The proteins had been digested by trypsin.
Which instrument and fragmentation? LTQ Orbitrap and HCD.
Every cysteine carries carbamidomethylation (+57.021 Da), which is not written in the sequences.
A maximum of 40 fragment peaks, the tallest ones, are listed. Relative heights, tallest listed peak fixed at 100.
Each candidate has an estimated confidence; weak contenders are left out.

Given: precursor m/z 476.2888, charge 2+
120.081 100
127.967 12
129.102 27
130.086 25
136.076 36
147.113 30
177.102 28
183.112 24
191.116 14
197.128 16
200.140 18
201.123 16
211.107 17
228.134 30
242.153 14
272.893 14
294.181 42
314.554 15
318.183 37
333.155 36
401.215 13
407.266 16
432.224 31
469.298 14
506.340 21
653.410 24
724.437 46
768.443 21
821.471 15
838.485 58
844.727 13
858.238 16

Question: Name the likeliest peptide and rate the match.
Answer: INAFVIFK
P(correct): 0.99

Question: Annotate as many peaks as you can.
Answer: {"120.08": "immonium F", "129.10": "y1-H2O", "130.09": "y1-NH3", "147.11": "y1", "200.14": "a2", "211.11": "b2-NH3", "228.13": "b2", "294.18": "y2", "318.18": "internal AFV", "333.16": "internal NAF", "407.27": "y3", "432.22": "internal NAFV", "506.34": "y4", "653.41": "y5", "724.44": "y6", "838.49": "y7"}